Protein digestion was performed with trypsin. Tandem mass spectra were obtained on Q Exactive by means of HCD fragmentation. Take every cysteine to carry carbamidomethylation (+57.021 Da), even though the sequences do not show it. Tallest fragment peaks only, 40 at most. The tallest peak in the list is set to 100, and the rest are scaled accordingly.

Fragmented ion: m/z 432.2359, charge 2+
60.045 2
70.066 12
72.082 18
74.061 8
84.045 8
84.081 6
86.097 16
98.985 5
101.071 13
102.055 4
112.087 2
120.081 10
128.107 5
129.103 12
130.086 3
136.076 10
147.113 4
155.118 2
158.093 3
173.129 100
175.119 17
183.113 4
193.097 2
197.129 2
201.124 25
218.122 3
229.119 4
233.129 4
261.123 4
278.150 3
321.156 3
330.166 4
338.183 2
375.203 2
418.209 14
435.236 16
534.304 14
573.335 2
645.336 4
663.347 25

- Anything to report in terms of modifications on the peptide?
  Nope.

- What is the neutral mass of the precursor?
  862.457 Da, obtained as 2 × (m/z − 1.00728).

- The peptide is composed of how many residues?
  Length: 7 residues.

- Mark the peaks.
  {"y1": 175.12, "y2": 338.18, "y3": 435.24, "y4": 534.30, "y5": 663.35, "b2": 201.12, "b3": 330.17, "y1-NH3": 158.09, "y2-NH3": 321.16, "y3-NH3": 418.21, "y5-H2O": 645.34, "b2-H2O": 183.11, "a1": 74.06, "a2": 173.13, "internal-VP": 197.13, "internal-VE": 229.12, "internal-PY-CO": 233.13, "internal-PY": 261.12, "imm. P": 70.07, "imm. V": 72.08, "imm. E-H2O": 84.05, "imm. E": 102.06, "imm. R-NH3": 112.09, "imm. Y": 136.08}

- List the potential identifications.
  1. TVEVPYR [firm]